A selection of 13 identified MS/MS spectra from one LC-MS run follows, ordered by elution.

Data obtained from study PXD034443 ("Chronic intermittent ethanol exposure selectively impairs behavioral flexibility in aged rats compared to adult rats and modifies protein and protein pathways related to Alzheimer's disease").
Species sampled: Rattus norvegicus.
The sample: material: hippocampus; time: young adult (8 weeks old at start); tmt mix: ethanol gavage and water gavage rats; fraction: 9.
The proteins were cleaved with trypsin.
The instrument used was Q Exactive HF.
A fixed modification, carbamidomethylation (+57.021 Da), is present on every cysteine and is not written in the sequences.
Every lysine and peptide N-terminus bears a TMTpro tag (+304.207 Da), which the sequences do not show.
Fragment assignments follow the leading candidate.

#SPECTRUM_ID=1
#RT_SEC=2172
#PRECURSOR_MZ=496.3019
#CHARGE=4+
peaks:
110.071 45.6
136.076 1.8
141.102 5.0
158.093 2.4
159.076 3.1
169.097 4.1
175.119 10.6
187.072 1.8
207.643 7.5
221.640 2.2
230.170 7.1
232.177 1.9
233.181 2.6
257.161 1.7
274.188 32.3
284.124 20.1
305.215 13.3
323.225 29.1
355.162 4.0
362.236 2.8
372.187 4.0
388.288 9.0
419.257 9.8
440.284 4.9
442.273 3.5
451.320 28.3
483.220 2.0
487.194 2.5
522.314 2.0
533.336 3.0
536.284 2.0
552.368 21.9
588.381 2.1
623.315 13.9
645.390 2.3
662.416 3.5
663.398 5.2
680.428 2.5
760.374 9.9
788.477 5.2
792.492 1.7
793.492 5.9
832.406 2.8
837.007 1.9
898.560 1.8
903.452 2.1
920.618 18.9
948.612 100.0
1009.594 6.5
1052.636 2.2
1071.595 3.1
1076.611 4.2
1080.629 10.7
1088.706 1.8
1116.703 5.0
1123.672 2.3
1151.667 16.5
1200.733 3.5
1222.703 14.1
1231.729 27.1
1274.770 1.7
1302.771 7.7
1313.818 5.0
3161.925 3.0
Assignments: 284.124 is int. PAD, 305.215 is cleaved tag, 355.162 is int. PADA, 362.236 is b1+, 419.257 is b2+, 451.320 is y1+, 483.220 is int. PADAQ, 552.368 is y2+, 662.416 is y3-H2O+, 663.398 is y3-NH3+, 680.428 is y3+, 920.618 is a4+, 948.612 is b4+, 1088.706 is a6+, 1116.703 is b6+, 1231.729 is b7+, 1274.770 is a8+, 1302.771 is b8+
Best match: GGPKPADAQTK
Certainty: 99%
Other contenders: -
Matched intensity: 47%; Order not fixed by the main ion series: P3-K4, P5-A6

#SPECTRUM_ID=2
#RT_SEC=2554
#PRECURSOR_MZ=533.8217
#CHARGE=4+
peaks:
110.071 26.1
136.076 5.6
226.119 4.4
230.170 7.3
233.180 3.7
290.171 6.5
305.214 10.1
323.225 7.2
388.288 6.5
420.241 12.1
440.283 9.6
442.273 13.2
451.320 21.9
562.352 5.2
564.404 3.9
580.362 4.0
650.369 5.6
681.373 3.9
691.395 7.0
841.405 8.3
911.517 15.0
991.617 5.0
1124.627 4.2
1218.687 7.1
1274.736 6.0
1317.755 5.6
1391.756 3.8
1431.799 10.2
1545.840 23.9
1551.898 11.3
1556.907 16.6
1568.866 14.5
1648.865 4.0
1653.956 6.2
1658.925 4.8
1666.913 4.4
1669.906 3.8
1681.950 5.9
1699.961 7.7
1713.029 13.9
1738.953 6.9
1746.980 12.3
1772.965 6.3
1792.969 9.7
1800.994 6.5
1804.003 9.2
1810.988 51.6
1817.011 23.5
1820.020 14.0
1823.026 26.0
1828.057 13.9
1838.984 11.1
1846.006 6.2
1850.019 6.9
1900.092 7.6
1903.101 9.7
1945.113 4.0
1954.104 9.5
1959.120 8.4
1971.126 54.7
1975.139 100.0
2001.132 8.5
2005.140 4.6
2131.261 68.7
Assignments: 136.076 is imm(Y), 305.214 is cleaved tag, 420.241 is b1+, 451.320 is y1+, 564.404 is y2+, 991.617 is b3-NH3+, 1124.627 is y7+, 1274.736 is b6-NH3+, 1568.866 is b8+, 1653.956 is a9+, 1681.950 is b9+, 1713.029 is y9+
Best match: DKRPEGYNLK
Certainty: 90%
Other contenders: -
Matched intensity: 13%; Order not fixed by the main ion series: K2-R3, P4-N8

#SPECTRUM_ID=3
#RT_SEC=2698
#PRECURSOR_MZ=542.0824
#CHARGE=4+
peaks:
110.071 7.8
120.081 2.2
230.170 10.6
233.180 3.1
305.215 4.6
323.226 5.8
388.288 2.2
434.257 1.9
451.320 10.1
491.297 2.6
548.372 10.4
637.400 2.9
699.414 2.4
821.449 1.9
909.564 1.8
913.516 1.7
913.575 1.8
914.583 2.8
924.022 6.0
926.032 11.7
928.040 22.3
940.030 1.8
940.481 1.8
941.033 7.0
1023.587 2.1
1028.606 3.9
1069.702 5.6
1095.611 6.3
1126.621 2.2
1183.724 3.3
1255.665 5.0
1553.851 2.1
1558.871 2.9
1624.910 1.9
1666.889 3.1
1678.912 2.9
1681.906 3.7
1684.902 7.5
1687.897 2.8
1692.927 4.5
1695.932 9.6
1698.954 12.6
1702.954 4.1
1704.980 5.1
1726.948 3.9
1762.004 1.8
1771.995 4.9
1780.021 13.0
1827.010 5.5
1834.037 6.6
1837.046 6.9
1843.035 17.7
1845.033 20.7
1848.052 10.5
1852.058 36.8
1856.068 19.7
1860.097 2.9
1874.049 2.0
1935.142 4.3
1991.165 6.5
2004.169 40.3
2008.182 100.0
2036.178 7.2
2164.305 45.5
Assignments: 305.215 is cleaved tag, 434.257 is b1+, 451.320 is y1+, 491.297 is b3++, 637.400 is y2+, 1069.702 is y3+
Best match: EKDDKWK
Certainty: 90%
Other contenders: -
Matched intensity: 5%; Order not fixed by the main ion series: K2-D3

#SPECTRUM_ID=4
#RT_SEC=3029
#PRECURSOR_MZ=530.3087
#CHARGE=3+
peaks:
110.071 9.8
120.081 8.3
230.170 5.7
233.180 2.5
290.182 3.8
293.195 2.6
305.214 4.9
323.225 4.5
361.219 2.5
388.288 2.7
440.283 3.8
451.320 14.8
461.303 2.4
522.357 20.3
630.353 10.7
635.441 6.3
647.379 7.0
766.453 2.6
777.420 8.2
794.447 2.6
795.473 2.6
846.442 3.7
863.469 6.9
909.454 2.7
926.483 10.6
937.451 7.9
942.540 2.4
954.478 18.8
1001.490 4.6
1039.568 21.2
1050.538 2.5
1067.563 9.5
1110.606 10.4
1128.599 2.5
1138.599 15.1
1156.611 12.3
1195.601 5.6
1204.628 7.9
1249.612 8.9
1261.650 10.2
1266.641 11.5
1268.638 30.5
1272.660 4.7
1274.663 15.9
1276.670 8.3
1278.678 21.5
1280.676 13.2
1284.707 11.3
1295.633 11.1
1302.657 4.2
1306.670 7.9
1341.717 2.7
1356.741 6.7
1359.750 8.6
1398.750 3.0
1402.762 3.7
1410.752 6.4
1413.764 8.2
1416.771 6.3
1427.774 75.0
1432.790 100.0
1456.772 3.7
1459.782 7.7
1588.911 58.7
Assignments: 120.081 is imm(F), 305.214 is cleaved tag, 451.320 is y1+, 522.357 is y2+, 630.353 is b3-NH3+, 635.441 is y3+, 647.379 is b3+, 766.453 is a4+, 777.420 is b4-NH3+, 794.447 is b4+, 795.473 is y4+, 926.483 is a5+, 937.451 is b5-NH3+, 942.540 is y5+, 954.478 is b5+, 1039.568 is a6+, 1050.538 is b6-NH3+, 1067.563 is b6+, 1110.606 is a7+, 1128.599 is y7+, 1138.599 is b7+, 1588.911 is parent+
Best match: RGEFCIAK
Certainty: 99%
Other contenders: -
Matched intensity: 34%; Order not fixed by the main ion series: G2-E3

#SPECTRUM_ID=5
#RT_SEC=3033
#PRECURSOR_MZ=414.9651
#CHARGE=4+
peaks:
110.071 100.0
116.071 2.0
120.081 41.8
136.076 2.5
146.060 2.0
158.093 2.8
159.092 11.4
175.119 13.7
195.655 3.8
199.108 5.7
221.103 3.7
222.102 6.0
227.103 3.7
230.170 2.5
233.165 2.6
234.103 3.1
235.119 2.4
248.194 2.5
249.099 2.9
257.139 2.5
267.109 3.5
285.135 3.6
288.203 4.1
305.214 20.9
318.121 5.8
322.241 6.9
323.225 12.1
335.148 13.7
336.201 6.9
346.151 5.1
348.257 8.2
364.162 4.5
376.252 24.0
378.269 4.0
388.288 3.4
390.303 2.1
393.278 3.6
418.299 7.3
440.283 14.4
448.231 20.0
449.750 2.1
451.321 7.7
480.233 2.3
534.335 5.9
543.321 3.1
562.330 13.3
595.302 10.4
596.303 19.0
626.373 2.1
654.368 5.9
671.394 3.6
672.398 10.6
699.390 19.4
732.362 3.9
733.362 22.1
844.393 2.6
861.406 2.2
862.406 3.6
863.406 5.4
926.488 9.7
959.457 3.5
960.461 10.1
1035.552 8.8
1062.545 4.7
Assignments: 110.071 is imm(H), 120.081 is imm(F), 158.093 is y1-NH3+, 159.092 is imm(W), 175.119 is y1+, 199.108 is int. PE-CO, 227.103 is int. PE, 235.119 is int. HP, 249.099 is int. EH-H2O, 257.139 is int. HF-CO, 267.109 is int. EH, 285.135 is int. HF, 305.214 is cleaved tag, 318.121 is y2-NH3+, 335.148 is y2+, 346.151 is int. HPE-H2O, 348.257 is a1+, 364.162 is int. HPE, 376.252 is b1+, 448.231 is y3+, 534.335 is a2+, 562.330 is b2+, 595.302 is y4+, 596.303 is b7-H2O++, 671.394 is a3+, 699.390 is b3+, 732.362 is y5+, 861.406 is y6+, 1062.545 is b6+
Best match: AWHPEHFLCR
Certainty: 99%
Other contenders: -
Matched intensity: 66%; Order not fixed by the main ion series: none

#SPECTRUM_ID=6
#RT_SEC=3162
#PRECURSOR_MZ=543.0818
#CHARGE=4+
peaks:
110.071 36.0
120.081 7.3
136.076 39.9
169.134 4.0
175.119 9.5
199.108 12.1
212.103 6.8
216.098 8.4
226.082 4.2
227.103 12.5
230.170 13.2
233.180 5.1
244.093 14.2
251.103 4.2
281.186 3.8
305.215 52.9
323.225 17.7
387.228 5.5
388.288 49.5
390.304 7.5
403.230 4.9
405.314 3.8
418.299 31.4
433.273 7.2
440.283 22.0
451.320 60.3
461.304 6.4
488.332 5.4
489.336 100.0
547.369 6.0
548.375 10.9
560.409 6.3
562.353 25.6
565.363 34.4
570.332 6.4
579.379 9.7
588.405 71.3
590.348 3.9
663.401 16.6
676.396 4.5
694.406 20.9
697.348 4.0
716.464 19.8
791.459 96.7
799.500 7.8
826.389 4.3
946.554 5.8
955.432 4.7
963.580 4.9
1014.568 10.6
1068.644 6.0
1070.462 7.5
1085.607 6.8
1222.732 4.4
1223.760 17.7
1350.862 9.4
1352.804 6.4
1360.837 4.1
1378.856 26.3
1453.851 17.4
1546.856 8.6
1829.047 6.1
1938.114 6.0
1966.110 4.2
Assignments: 199.108 is int. PE-CO, 216.098 is int. EN-CO, 226.082 is int. EN-H2O, 227.103 is int. PE, 244.093 is int. EN, 305.215 is cleaved tag, 387.228 is y4-H2O++, 390.304 is a1+, 418.299 is b1+, 451.320 is y1+, 489.336 is b2+, 560.409 is a3+, 562.353 is int. EK, 565.363 is y2+, 588.405 is b3+, 663.401 is int. TEK, 676.396 is y3-H2O+, 694.406 is y3+, 716.464 is b4+, 791.459 is y4+, 799.500 is b5-H2O+, 946.554 is b6+, 1223.760 is y5+, 1350.862 is a7+, 1352.804 is y6+, 1360.837 is b7-H2O+, 1378.856 is b7+, 1453.851 is y7+
Best match: IAVQTEKPENK
Certainty: 99%
Other contenders: -
Matched intensity: 66%; Order not fixed by the main ion series: none

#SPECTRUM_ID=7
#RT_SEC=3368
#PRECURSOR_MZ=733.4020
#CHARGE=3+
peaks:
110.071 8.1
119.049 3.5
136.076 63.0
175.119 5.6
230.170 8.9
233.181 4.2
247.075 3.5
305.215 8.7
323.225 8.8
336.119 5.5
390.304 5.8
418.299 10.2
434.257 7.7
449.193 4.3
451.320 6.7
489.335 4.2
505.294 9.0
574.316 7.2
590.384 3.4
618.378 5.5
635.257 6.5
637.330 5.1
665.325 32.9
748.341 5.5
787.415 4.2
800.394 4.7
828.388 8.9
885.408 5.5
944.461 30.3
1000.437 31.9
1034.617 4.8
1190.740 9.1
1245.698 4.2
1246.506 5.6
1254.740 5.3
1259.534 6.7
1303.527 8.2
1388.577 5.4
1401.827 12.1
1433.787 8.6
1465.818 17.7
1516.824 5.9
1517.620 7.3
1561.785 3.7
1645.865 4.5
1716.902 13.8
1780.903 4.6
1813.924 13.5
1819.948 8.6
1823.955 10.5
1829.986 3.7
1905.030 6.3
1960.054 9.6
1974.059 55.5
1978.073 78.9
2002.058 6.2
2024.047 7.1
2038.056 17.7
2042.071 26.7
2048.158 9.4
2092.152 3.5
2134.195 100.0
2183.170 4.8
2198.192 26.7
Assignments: 175.119 is y1+, 305.215 is cleaved tag, 390.304 is a1+, 418.299 is b1+, 449.193 is y3+, 489.335 is b2+, 590.384 is a3+, 618.378 is b3+, 635.257 is y5+, 748.341 is y6+, 944.461 is y8+, 1190.740 is b6-CH4SO+, 1254.740 is b6+, 1433.787 is y10+, 1516.824 is y11-CH4SO+, 1645.865 is y12-CH4SO+, 1716.902 is y13-CH4SO+, 1780.903 is y13+, 2198.192 is parent+
Best match: IAEM[Oxidation]GKPVLGENCR
Certainty: 90%
Other contenders: -
Matched intensity: 20%; Order not fixed by the main ion series: G5-K6, P7-V8, G10-E11, N12-C13

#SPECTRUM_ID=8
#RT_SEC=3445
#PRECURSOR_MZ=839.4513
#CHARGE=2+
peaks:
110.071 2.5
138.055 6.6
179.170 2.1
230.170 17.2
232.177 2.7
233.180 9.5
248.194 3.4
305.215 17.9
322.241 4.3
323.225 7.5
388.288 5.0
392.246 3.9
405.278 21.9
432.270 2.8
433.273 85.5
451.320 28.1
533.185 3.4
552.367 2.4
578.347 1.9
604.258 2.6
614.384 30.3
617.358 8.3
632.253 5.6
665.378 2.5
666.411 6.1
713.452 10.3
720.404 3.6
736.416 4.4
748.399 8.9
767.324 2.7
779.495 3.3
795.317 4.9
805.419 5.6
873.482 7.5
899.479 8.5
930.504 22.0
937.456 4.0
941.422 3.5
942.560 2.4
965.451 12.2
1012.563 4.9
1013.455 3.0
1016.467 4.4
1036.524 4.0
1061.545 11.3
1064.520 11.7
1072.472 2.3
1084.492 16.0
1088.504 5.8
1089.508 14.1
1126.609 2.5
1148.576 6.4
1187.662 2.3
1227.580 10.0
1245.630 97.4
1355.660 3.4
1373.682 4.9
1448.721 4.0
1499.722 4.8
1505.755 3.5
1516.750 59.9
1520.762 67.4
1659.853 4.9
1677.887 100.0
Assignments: 305.215 is cleaved tag, 405.278 is a1+, 433.273 is b1+, 451.320 is y1+, 533.185 is int. PSMGC, 614.384 is y2+, 617.358 is b3+, 632.253 is int. PSMGCV, 713.452 is y3+, 720.404 is a4+, 748.399 is b4+, 805.419 is b5+, 873.482 is y4+, 930.504 is y5+, 937.456 is a6+, 965.451 is b6+, 1036.524 is a7+, 1061.545 is y6+, 1064.520 is b7+, 1148.576 is y7+, 1227.580 is b8+, 1245.630 is y8+, 1677.887 is parent+
Best match: QPSMGCVYK
Certainty: 99%
Other contenders: -
Matched intensity: 62%; Order not fixed by the main ion series: none
Further peaks fit a co-eluting peptide: SVSSAYINTK (2+, m/z 839.49): 552.367 is y2+, 578.347 is b3+, 665.378 is b4+, 666.411 is y3+, 736.416 is b5+, 779.495 is y4+, 899.479 is b6+, 942.560 is y5+, 1012.563 is b7+, 1126.609 is b8+, 1187.662 is y8+

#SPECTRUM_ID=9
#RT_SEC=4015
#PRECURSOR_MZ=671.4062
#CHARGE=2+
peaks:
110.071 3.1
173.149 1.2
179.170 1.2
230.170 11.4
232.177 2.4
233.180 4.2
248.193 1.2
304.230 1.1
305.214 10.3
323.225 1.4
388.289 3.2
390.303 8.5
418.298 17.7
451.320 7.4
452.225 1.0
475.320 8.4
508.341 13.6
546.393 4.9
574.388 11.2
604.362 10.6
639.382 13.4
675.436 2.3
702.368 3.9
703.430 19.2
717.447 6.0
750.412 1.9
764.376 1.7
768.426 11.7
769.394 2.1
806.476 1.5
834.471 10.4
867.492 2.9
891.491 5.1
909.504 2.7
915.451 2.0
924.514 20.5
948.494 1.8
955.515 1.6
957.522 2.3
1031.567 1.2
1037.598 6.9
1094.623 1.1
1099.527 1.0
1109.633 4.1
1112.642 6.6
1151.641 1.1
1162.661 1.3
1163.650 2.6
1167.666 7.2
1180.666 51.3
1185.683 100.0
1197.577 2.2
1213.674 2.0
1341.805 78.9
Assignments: 305.214 is cleaved tag, 390.303 is a1+, 418.298 is b1+, 451.320 is y1+, 475.320 is b2+, 508.341 is y2+, 546.393 is a3+, 574.388 is b3+, 639.382 is y3+, 675.436 is a4+, 703.430 is b4+, 750.412 is y4-H2O+, 768.426 is y4+, 806.476 is a5+, 834.471 is b5+, 867.492 is y5+, 891.491 is b6+, 924.514 is y6+, 1341.805 is parent+
Best match: LGVEMGK
Certainty: 99%
Other contenders: -
Matched intensity: 50%; Order not fixed by the main ion series: none

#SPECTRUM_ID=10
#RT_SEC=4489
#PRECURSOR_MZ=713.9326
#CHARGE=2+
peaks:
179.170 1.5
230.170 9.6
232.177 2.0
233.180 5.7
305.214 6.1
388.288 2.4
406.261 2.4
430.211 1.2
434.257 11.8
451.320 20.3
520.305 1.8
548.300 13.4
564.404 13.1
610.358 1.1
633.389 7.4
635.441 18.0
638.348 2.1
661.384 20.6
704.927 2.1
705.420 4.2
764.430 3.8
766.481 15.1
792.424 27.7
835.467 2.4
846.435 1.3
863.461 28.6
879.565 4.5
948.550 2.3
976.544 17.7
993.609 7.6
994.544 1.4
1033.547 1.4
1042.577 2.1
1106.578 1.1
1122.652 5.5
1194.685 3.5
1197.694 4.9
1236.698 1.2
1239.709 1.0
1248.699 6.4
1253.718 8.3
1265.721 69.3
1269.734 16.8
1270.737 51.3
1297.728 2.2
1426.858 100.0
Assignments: 305.214 is cleaved tag, 406.261 is a1+, 430.211 is int. NLMA, 434.257 is b1+, 451.320 is y1+, 520.305 is a2+, 548.300 is b2+, 564.404 is y2+, 633.389 is a3+, 635.441 is y3+, 661.384 is b3+, 704.927 is parent-H2O++, 705.420 is parent-NH3++, 764.430 is a4+, 766.481 is y4+, 792.424 is b4+, 835.467 is a5+, 846.435 is b5-NH3+, 863.461 is b5+, 879.565 is y5+, 948.550 is a6+, 976.544 is b6+, 993.609 is y6+, 1426.858 is parent+
Best match: ENLMALK
Certainty: 99%
Other contenders: -
Matched intensity: 62%; Order not fixed by the main ion series: none

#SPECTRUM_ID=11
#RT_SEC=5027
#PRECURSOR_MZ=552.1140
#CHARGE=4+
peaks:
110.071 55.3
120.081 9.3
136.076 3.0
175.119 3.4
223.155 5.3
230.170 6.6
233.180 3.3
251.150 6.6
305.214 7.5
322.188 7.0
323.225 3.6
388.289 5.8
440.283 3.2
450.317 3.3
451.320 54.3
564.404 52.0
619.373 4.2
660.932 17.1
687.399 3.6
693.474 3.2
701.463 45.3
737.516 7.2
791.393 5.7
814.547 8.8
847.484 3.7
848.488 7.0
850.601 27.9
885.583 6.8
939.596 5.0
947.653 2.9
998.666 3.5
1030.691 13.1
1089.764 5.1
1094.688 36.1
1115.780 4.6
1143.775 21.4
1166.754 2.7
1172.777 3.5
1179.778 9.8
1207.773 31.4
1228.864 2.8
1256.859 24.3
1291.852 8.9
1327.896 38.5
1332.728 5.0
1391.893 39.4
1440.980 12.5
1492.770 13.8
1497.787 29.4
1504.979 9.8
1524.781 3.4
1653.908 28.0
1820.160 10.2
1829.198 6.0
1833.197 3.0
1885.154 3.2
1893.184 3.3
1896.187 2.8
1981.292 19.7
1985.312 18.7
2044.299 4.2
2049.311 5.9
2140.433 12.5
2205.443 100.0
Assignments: 110.071 is imm(H), 223.155 is int. LH-CO, 251.150 is int. LH, 305.214 is cleaved tag, 322.188 is int. ALH, 451.320 is y1+, 564.404 is y2+, 660.932 is b6++, 701.463 is y3+, 737.516 is b1+, 814.547 is y4+, 850.601 is b2+, 885.583 is y5+, 947.653 is b3+, 998.666 is y6+, 1030.691 is b4-CH4SO+, 1094.688 is b4+, 1143.775 is b5-CH4SO+, 1179.778 is a5+, 1207.773 is b5+, 1256.859 is b6-CH4SO+, 1327.896 is b7-CH4SO+, 1391.893 is b7+, 1440.980 is b8-CH4SO+, 1504.979 is b8+, 2205.443 is parent+
Best match: KLPM[Oxidation]ILALHLK
Certainty: 99%
Other contenders: -
Matched intensity: 70%; Order not fixed by the main ion series: none

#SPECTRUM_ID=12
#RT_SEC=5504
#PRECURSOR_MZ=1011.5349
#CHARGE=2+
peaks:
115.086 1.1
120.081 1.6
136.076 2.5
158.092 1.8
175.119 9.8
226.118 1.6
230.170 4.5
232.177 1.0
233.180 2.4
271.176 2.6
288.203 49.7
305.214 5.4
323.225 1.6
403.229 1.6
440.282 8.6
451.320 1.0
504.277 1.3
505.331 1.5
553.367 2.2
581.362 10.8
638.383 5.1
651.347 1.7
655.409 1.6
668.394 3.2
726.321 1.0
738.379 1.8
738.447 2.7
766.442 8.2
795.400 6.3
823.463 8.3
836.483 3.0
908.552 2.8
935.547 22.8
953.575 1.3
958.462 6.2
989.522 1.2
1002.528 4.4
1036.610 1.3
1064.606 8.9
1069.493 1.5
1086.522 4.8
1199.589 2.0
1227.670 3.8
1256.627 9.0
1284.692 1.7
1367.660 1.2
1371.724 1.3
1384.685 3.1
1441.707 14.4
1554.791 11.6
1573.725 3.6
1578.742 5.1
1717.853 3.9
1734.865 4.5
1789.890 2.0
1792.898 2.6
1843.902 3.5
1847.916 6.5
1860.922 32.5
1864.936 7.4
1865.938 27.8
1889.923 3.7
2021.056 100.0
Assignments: 120.081 is imm(F), 136.076 is imm(Y), 158.092 is y1-NH3+, 175.119 is y1+, 271.176 is y2-NH3+, 288.203 is y2+, 305.214 is cleaved tag, 403.229 is y3+, 440.282 is a1+, 504.277 is y4+, 553.367 is a2+, 581.362 is b2+, 638.383 is b3+, 651.347 is y5+, 738.379 is y6+, 738.447 is a4+, 766.442 is b4+, 795.400 is y7+, 823.463 is b5+, 958.462 is y8+, 1002.528 is parent-H2O++, 1036.610 is a7+, 1064.606 is b7+, 1069.493 is y9-NH3+, 1086.522 is y9+, 1227.670 is b8+, 1256.627 is y11+, 1284.692 is b9+, 1367.660 is y12-NH3+, 1371.724 is b10+, 1384.685 is y12+, 1441.707 is y13+, 1554.791 is y14+, 1717.853 is b13-NH3+, 1734.865 is b13+
Best match: YLGQGLQYGSFTDLR
Certainty: 99%
Other contenders: -
Matched intensity: 46%; Order not fixed by the main ion series: none

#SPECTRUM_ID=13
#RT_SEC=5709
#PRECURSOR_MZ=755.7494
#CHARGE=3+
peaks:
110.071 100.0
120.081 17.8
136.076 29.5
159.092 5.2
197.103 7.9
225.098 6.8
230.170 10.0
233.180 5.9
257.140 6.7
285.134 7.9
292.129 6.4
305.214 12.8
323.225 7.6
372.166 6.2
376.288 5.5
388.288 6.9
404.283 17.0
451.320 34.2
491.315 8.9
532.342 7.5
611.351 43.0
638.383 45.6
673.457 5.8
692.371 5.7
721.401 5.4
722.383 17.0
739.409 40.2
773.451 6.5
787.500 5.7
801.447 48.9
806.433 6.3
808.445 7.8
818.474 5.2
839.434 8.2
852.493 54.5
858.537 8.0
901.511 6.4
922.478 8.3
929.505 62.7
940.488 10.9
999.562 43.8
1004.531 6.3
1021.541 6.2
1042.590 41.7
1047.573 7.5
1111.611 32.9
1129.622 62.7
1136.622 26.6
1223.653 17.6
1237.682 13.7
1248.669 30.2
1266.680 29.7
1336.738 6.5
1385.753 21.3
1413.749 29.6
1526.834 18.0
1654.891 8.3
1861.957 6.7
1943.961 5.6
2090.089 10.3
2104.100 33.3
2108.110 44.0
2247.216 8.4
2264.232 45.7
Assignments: 110.071 is imm(H), 120.081 is imm(F), 136.076 is imm(Y), 197.103 is int. SH-CO, 225.098 is int. SH, 257.140 is int. HF-CO, 285.134 is int. HF, 292.129 is int. YQ, 305.214 is cleaved tag, 372.166 is int. SHF, 376.288 is a1+, 404.283 is b1+, 451.320 is y1+, 491.315 is b2+, 611.351 is y2+, 638.383 is b3+, 721.401 is y3-H2O+, 722.383 is y3-NH3+, 739.409 is y3+, 773.451 is a4+, 801.447 is b4+, 852.493 is y4+, 901.511 is a5+, 922.478 is y12-H2O++, 929.505 is b5+, 999.562 is y5+, 1042.590 is b6+, 1111.611 is b7-H2O+, 1129.622 is b7+, 1136.622 is y6+, 1223.653 is y7+, 1248.669 is b8-H2O+, 1266.680 is b8+, 1336.738 is y8+, 1385.753 is a9+, 1413.749 is b9+, 1526.834 is b10+, 1654.891 is b11+, 1861.957 is y12+
Best match: VSFYQLSHFLQCK
Certainty: 99%
Other contenders: -
Matched intensity: 77%; Order not fixed by the main ion series: none